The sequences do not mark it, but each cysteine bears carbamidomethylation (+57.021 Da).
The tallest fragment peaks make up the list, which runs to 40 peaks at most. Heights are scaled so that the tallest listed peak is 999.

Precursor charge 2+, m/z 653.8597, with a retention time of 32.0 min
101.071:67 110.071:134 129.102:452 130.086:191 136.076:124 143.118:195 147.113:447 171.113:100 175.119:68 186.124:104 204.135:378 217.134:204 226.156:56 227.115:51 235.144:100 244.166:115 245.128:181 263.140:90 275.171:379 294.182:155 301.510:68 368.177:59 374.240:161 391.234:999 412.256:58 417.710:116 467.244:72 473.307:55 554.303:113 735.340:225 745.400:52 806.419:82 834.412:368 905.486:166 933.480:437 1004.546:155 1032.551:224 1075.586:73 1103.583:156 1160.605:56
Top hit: SRDYVNVVVAGK (confidence 99%)
PTMs: none; Formula: C57H95N17O18; Theoretical neutral mass: 1305.7041 Da; Mass error: +0.6 ppm; Matched intensity: 68%; Order not shown by the fragments: S1-N6
What each peak is:
- y(1)-H2O, 129.102
- y(1), 147.113
- b(8), 933.480
- y(3), 275.171
- y(2), 204.135
- b(7), 834.412
- b(6), 735.340
- b(9), 1032.551
- int VA-CO, 143.118
- y(1)-NH3, 130.086
- a(8), 905.486
- y(4), 374.240
- b(10), 1103.583
- Y immonium, 136.076
- b(7)(2+), 417.710
- y(2)-H2O, 186.124
- int YV-CO, 235.144
- int VA, 171.113
- int YV, 263.140
- a(7), 806.419
- a(10), 1075.586
- b(8)(2+), 467.244
- b(6)(2+), 368.177
- int VNVV, 412.256
- b(11), 1160.605
- y(5), 473.307
- b(2)-NH3, 227.115

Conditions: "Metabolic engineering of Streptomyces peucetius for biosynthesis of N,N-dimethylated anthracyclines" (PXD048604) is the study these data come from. Source species: Streptomyces peucetius subsp. caesius. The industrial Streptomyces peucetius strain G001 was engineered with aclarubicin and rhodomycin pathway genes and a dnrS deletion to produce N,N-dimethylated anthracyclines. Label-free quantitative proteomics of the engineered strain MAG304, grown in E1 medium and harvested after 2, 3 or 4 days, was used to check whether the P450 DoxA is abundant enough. The peptides result from digestion with trypsin. Measured on Q Exactive HF (HCD).